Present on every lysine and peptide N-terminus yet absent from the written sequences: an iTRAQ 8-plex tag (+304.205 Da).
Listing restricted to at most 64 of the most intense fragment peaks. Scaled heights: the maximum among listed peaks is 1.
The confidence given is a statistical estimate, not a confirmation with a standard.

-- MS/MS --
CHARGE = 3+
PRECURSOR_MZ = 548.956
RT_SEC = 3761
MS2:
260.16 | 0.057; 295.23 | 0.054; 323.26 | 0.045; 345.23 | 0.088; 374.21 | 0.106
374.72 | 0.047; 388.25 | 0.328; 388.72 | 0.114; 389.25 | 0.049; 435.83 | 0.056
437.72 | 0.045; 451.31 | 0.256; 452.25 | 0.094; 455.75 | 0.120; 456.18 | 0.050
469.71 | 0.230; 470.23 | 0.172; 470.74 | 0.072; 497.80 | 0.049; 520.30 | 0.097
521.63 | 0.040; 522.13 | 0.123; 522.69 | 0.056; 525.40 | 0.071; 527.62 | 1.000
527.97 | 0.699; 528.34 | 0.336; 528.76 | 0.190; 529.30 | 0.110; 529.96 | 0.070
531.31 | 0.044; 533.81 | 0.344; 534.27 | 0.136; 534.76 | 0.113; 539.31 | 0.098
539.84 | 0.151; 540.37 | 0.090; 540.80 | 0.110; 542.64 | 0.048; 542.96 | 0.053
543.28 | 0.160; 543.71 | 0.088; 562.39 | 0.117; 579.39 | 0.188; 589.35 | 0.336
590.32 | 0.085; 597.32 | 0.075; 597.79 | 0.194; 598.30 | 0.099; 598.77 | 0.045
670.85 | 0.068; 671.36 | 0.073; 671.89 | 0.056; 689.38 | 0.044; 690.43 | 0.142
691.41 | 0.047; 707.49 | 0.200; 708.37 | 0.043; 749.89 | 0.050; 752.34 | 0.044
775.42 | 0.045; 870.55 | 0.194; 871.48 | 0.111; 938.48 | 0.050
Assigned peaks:
* 451.31 = y1 +K
* 579.39 = y2 +Q
* 707.49 = y3 +Q
* 870.55 = y4 +Y
* 435.83 = y4++
* 597.32 = y6++ +HW
* 589.35 = b2 +M(ox)H
* 295.23 = b2++
* 775.42 = b3 +W
* 388.25 = b3++
* 938.48 = b4 +Y
* 469.71 = b4++
* 533.81 = b5++ +Q
* 562.39 = y2-NH3
* 690.43 = y3-NH3
* 543.28 = prec-H2O+++
* 590.32 = b2 iso1
* 691.41 = y3-NH3 iso1
* 708.37 = y3 iso1
* 871.48 = y4 iso1
Best hit: M(ox)HWYQQK (prob. 90%)
Modified residues: oxidation on M1
Chemical formula: C61[13C]14H113N19[15N]2O18S
Calculated monoisotopic mass: 1643.8704 Da
Cleavages seen: 6 of 6
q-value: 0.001
Neutral mass: 1643.846 Da
Termini: one end was not made by the enzyme
Residues whose order the peaks leave open: none

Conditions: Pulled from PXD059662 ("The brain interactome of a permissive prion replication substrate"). The sample analysed here came from Mus musculus. Sample details: material: brain; treatment: in vivo formaldehyde crosslinking (transcardiac perfusion); extract: anti-PrP immunoprecipitation eluate (HuM-D18 Fab), tryptic peptides. Protease: trypsin. Instrument and fragmentation method: Orbitrap Fusion, CID. Fragments were measured at unit resolution, so match them within 0.5 m/z.